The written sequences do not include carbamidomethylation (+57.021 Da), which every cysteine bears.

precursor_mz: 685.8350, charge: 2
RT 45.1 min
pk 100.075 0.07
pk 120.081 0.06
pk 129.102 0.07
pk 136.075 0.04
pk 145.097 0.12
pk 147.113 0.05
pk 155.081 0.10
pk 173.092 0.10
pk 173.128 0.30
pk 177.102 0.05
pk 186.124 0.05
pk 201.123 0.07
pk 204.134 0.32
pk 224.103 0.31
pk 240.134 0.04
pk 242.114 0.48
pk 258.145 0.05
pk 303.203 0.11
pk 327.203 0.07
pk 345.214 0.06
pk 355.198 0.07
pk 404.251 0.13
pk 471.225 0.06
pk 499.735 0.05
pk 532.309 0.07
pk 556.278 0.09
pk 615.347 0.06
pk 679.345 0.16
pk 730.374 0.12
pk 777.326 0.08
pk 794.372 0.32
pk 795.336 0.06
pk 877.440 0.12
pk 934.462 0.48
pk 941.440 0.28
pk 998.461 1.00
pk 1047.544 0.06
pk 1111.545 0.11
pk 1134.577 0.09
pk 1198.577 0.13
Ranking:
1. ATSLGFDM[Oxidation]QTVGK, 99%
Formula: C58H95N15O21S
Monoisotopic mass: 1369.6548 Da
Error: +0.5 ppm
Explained intensity: 88%
Cleavages seen: 11 of 12
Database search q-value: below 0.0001
Order not fixed by the main ion series: A1-T2
Assignments: {"120.081": "imm F", "129.102": "y1-H2O", "145.097": "a2", "147.113": "y1", "155.081": "b2-H2O", "173.092": "b2", "173.128": "internal-SL-CO", "186.124": "y2-H2O", "201.123": "internal-SL", "204.134": "y2", "240.134": "internal-SLG-H2O", "242.114": "b3-H2O", "258.145": "internal-SLG", "303.203": "y3", "355.198": "b4-H2O", "404.251": "y4", "471.225": "y8²⁺", "499.735": "y9²⁺", "532.309": "y5", "556.278": "y10²⁺", "615.347": "y6-CH4SO", "679.345": "y6", "730.374": "y7-CH4SO", "794.372": "y7", "877.440": "y8-CH4SO", "934.462": "y9-CH4SO", "941.440": "y8", "998.461": "y9", "1047.544": "y10-CH4SO", "1111.545": "y10", "1134.577": "y11-CH4SO", "1198.577": "y11"}

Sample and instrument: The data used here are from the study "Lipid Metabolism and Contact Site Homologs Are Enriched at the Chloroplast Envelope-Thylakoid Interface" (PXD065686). Sample from Lathyrus oleraceus. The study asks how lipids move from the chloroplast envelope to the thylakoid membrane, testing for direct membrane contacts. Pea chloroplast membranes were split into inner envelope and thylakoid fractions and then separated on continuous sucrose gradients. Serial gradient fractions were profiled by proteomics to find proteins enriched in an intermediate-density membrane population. Sample conditions: material: chloroplast membrane fraction; extract: sucrose gradient membrane fraction, in-gel tryptic digest. Peptides were produced with trypsin as the protease. Spectra were acquired on Orbitrap Eclipse.